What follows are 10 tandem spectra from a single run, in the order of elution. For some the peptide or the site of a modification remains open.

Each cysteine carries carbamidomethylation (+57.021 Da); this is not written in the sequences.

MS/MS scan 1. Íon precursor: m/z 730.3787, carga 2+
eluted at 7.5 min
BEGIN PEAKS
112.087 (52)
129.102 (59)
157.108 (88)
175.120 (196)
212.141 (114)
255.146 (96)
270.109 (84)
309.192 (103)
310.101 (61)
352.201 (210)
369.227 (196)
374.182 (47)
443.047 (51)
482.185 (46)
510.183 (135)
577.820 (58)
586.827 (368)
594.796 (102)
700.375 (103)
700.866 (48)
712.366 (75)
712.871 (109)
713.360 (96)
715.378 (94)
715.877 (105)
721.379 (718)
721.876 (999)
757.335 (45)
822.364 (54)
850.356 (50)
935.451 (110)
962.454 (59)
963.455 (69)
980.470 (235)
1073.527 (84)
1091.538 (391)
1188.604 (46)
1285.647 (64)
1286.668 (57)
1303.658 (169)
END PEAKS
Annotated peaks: 175.120 is y1 +R, 369.227 is y3 +PP, 1303.658 is y11, 935.451 is b8, 1091.538 is b9 +R, 1188.604 is b10 +P, 594.796 is b10^2+, 1285.647 is b11 +P, 157.108 is y1-H2O, 255.146 is y2-NH3, 352.201 is y3-NH3, 1073.527 is b9-H2O, 721.379 is parent-H2O^2+, 721.876 is parent-NH3^2+, 112.087 is imm R-NH3
Peptide: RPPDDPWARPPR (fairly high)
Theoretical neutral mass: 1458.7480 Da
Mass error: -3.5 ppm
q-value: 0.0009
Protein: Probable ribonuclease ZC3H12D (ZC3H12D, A2A288)

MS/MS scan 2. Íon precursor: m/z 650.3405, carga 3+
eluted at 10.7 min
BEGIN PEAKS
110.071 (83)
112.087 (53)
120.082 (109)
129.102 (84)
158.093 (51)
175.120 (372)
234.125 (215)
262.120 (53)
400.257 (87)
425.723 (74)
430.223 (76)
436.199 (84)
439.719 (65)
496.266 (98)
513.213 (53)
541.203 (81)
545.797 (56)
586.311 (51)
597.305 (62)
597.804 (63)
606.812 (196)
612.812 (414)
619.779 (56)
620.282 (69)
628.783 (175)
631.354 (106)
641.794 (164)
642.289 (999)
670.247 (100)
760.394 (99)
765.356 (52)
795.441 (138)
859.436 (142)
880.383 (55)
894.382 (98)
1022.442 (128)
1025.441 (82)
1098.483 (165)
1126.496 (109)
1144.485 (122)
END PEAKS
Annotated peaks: 400.257 is y4, 859.436 is y8, 430.223 is y8^2+, 765.356 is b6, 439.719 is b7^2+ +I, 496.266 is b8^2+ +L, 545.797 is b9^2+ +V, 129.102 is y1-H2O, 795.441 is y8-CH4SO, 110.071 is imm H
Peptide: HKQHSM(+15.99)ILVPM(+15.99)NTPGVK (fairly high)
Theoretical neutral mass: 1948.0023 Da
Mass error: -1.3 ppm
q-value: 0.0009
Protein: Acyl-CoA dehydrogenase family member 11 (ACAD11, Q709F0)

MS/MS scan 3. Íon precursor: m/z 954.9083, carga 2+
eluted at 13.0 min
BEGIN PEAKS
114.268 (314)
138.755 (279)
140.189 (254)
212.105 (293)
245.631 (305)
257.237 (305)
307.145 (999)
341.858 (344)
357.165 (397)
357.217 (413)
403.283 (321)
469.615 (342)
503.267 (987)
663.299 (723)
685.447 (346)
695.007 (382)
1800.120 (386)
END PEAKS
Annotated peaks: 307.145 is y2 +CK
Peptide: FSFFTWSYTCQFCK (low)

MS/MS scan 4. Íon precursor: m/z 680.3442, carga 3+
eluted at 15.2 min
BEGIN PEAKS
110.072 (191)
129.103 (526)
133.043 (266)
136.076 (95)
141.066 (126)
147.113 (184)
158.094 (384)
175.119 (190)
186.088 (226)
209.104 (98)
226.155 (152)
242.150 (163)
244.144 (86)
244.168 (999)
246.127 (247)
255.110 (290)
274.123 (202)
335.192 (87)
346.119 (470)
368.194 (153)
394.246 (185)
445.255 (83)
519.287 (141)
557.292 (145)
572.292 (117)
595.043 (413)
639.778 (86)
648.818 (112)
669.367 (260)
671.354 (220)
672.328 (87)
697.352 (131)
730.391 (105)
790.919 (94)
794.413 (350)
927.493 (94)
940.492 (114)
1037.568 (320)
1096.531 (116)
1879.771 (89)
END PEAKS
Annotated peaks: 147.113 is y1 +K, 244.168 is y2 +P, 557.292 is y5 +PTD, 1037.568 is y10, 519.287 is y10^2+, 790.919 is y16^2+, 927.493 is y18^2+ +CI, 186.088 is b2 +NA, 346.119 is b3 +C, 572.292 is b5 +IL, 129.103 is y1-H2O, 226.155 is y2-H2O, 158.094 is a2, 394.246 is int. PPAK, 133.043 is imm C(cam)
Peptide: NACILQASGSPPAKSPTDPK (fairly high)
Theoretical neutral mass: 2038.0153 Da
Mass error: -2.2 ppm
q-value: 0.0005
Protein: B-cell lymphoma 6 protein (BCL6, P41182)

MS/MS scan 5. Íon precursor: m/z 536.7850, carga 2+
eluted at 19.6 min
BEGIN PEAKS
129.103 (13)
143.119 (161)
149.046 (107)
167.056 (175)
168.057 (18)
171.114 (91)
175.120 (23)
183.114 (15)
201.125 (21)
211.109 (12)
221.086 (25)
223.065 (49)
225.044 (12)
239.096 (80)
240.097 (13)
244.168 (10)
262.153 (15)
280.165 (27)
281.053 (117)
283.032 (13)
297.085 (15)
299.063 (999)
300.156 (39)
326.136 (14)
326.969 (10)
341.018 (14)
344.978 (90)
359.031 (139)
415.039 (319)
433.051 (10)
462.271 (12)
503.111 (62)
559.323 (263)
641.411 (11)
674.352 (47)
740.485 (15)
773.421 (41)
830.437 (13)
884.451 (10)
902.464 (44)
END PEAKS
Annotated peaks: 175.120 is y1 +R, 262.153 is y2 +S, 462.271 is y4 +SI, 559.323 is y5 +P, 280.165 is y5^2+, 674.352 is y6 +D, 773.421 is y7 +V, 902.464 is y8 +E, 171.114 is b2 +GI, 300.156 is b3 +E, 884.451 is y8-H2O, 143.119 is a2
Peptide: GIEVDPSISR (high)
Theoretical neutral mass: 1071.5560 Da
Mass error: -0.6 ppm
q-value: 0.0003
Protein: Nephrocystin-1 (NPHP1, O15259)

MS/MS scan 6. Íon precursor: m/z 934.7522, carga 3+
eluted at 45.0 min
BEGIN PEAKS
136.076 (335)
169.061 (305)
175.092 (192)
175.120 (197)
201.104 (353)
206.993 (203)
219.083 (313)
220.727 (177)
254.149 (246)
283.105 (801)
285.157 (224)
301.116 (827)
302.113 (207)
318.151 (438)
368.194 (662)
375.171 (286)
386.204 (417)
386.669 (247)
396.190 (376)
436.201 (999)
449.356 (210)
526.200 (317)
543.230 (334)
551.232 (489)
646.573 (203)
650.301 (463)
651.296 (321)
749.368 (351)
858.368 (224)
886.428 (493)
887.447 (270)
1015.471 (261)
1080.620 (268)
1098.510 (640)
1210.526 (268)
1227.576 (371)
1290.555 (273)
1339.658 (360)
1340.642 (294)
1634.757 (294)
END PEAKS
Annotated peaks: 175.120 is y1 +R, 436.201 is y3 +TC, 551.232 is y4 +D, 650.301 is y5 +V, 749.368 is y6 +V, 886.428 is y7 +H, 1015.471 is y8 +E, 1290.555 is y10 +QM(+15.99), 301.116 is b3 +EGN, 1098.510 is y9-CH4SO, 1339.658 is y11-CH4SO, 169.061 is b2-H2O, 283.105 is b3-H2O, 396.190 is b4-H2O, 543.230 is b5-H2O, 219.083 is int. M(+15.99)A, 285.157 is int. GNI, 318.151 is int. M(+15.99)AV, 375.171 is int. NIM(+15.99), 136.076 is imm Y
Peptide: EGNIM(+15.99)AVMATAMYLQM(+15.99)EHVVDTCR (low) or EGNIMAVM(+15.99)ATAMYLQM(+15.99)EHVVDTCR (very low) or EGNIM(+15.99)AVM(+15.99)ATAMYLQMEHVVDTCR (very low) or EGNIMAVMATAM(+15.99)YLQM(+15.99)EHVVDTCR (very low)
Same sequence; the site is what is uncertain.
Protein: B-cell lymphoma 6 protein (BCL6, P41182)

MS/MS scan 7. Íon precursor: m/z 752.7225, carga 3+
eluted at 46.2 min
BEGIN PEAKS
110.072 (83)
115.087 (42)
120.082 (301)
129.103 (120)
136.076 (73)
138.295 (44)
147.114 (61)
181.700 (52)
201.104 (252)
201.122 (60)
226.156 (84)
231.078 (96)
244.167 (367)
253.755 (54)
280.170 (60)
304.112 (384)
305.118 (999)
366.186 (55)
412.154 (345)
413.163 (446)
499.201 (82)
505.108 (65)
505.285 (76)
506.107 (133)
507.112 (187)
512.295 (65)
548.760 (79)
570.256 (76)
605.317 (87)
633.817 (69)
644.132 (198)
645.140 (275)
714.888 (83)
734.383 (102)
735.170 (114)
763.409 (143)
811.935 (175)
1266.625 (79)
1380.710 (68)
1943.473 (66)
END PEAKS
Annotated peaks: 147.114 is y1 +K, 244.167 is y2 +P, 734.383 is y12^2+, 605.317 is b10^2+, 129.103 is y1-H2O, 226.156 is y2-H2O, 120.082 is imm F, 136.076 is imm Y
Peptide: KEAEAFLEKYGYLNEQVPK (fairly high)
Theoretical neutral mass: 2255.1474 Da
Mass error: -0.8 ppm
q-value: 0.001
Protein: Matrix metalloproteinase-28 (MMP28, Q9H239)

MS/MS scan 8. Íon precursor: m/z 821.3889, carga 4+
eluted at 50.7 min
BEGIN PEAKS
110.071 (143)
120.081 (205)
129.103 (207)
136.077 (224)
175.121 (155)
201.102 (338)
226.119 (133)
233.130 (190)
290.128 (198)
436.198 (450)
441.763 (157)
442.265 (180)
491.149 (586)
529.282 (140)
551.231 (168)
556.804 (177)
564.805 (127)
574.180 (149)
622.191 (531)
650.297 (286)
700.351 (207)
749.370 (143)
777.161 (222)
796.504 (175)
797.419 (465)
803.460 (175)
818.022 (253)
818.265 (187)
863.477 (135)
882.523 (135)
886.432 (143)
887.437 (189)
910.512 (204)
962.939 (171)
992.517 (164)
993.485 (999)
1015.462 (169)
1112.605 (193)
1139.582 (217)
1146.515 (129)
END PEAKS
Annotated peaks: 175.121 is y1 +R, 436.198 is y3 +TC, 551.231 is y4 +D, 650.297 is y5 +V, 749.370 is y6 +V, 886.432 is y7 +H, 1015.462 is y8 +E, 1146.515 is y9 +M, 962.939 is y16^2+, 797.419 is b7, 910.512 is b8 +I, 1112.605 is b10 +MA, 556.804 is b10^2+, 882.523 is a8, 110.071 is imm H, 136.077 is imm Y
Peptide: LNLREGNIMAVM(+15.99)ATAMYLQMEHVVDTCR (low) or LNLREGNIM(+15.99)AVMATAMYLQMEHVVDTCR (very low) or LNLREGNIMAVMATAM(+15.99)YLQMEHVVDTCR (very low)
Same sequence; the site is what is uncertain.
Protein: B-cell lymphoma 6 protein (BCL6, P41182)

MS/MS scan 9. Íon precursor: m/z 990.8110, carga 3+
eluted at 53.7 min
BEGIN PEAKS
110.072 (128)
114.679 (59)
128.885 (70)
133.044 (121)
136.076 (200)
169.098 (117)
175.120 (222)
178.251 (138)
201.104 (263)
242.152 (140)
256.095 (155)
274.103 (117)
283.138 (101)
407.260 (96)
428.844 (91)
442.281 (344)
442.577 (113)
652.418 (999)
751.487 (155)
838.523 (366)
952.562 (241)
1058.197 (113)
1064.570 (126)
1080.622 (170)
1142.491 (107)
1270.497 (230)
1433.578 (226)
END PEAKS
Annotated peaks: 175.120 is y1 +R, 442.281 is y4 +PAV, 652.418 is y6 +PL, 751.487 is y7 +V, 838.523 is y8 +S, 952.562 is y9 +N, 1080.622 is y10 +Q, 274.103 is b3 +DSA, 1270.497 is b11, 1433.578 is b12 +Y, 256.095 is b3-H2O, 169.098 is int. PA, 242.152 is int. LQ, 110.072 is imm H, 133.044 is imm C(cam), 136.076 is imm Y
Peptide: DSAADFFSHYEYLCALQNSVPLPAVR (fairly high)
Theoretical neutral mass: 2969.4018 Da
Mass error: +3.2 ppm
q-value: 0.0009
Protein: Centrosomal protein of 78 kDa (CEP78, Q5JTW2)

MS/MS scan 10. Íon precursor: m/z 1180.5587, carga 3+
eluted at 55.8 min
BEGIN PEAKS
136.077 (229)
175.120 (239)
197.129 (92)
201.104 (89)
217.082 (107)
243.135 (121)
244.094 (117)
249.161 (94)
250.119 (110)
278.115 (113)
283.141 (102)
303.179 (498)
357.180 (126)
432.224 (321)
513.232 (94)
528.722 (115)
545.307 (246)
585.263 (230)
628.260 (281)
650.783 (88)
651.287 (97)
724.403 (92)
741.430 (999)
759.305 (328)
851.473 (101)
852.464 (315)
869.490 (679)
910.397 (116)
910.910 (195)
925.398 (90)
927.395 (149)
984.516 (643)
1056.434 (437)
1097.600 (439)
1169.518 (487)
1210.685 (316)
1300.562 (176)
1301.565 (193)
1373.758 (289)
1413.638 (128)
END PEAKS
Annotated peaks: 175.120 is y1 +R, 303.179 is y2 +Q, 432.224 is y3 +E, 545.307 is y4 +L, 741.430 is y6 +PV, 869.490 is y7 +Q, 984.516 is y8 +D, 1097.600 is y9 +L, 1210.685 is y10 +L, 1373.758 is y11 +Y, 759.305 is b7, 927.395 is b9 +PA, 1056.434 is b10 +E, 1169.518 is b11 +L, 1300.562 is b12 +M, 1413.638 is b13 +L, 724.403 is y6-NH3, 851.473 is y7-H2O, 852.464 is y7-NH3, 201.104 is a2, 197.129 is int. PV, 217.082 is int. DT, 243.135 is int. EL, 244.094 is int. EN, 250.119 is int. NY-CO, 278.115 is int. NY, 283.141 is int. PGQ, 357.180 is int. LEN, 513.232 is int. PGQTE, 628.260 is int. PGQTED, 136.077 is imm Y, 1301.565 is b12 isotope
Peptide: MPGQTEDPAELMLENYDTMYLLDQPVLEQR (fairly high)
Theoretical neutral mass: 3538.6306 Da
Mass error: +6.7 ppm
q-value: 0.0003
Protein: Ribosomal biogenesis protein LAS1L (LAS1L, Q9Y4W2)

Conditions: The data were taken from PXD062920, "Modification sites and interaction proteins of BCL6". Species sampled: Homo sapiens. Sample conditions: material: BCL6 immunocomplex gel band; extract: BCL6 immunoprecipitation, in-gel trypsin digest; treatment: bait: BCL6. Proteins were proteolysed with trypsin. Mass spectrometer Orbitrap Fusion Lumos, fragmentation HCD.